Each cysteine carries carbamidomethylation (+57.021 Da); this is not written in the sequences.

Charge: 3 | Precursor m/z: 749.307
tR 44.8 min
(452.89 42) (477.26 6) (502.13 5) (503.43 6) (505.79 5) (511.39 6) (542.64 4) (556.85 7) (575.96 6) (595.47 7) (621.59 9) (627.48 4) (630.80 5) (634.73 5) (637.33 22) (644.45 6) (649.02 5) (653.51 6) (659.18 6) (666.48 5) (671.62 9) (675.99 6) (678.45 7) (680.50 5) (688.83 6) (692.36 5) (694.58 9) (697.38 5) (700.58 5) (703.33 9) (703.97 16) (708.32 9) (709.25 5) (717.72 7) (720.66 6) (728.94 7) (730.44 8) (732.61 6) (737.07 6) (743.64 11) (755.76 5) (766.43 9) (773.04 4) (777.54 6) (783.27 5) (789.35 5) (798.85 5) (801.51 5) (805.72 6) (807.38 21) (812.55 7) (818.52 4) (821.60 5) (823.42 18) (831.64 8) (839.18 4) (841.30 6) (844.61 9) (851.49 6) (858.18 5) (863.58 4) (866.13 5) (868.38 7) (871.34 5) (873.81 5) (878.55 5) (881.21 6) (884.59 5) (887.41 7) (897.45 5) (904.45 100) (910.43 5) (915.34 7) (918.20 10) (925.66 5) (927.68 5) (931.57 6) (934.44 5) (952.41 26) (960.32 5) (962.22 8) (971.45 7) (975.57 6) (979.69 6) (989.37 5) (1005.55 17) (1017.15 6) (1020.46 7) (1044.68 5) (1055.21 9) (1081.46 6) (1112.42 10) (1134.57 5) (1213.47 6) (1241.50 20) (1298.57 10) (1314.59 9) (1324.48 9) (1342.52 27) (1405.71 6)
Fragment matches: y4 at 477.26 | y5 +C at 637.33 | y7 +GI at 807.38 | y8 +P at 904.45 | y8++ at 452.89 | y9 +T at 1005.55 | y10 +E at 1134.57 | b5 at 708.32 | b6 +D at 823.42 | b7 +E at 952.41 | b8 +C at 1112.42 | b9 +E at 1241.50 | b9++ at 621.59 | b10 +T at 1342.52 | b10++ at 671.62 | y7-H2O at 789.35 | y8-NH3 at 887.41 | y12-H2O++ at 703.33 | b7-H2O at 934.44 | b10-H2O at 1324.48 | precursor-H2O+++ at 743.64 | b5 isotope at 709.25
Potential peptides:
#1 YCRDIDECETPGICMNGR: 0.99
Modified residues: only the fixed ones; Molecular formula: C88H140N28O33S4; Explained intensity: 45%; Cleavages seen: 9 of 17; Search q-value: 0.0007; Organism: Pogona vitticeps; Observed mass: 2244.899 Da; Residues whose order the peaks leave open: Y1-I5, G12-I13, M15-R18

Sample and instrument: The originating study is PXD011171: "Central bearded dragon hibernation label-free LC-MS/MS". Organism: Pogona vitticeps. The protease used was trypsin. The data come from Orbitrap Fusion Lumos. Fragment masses are of low resolution, good to about 0.5 m/z.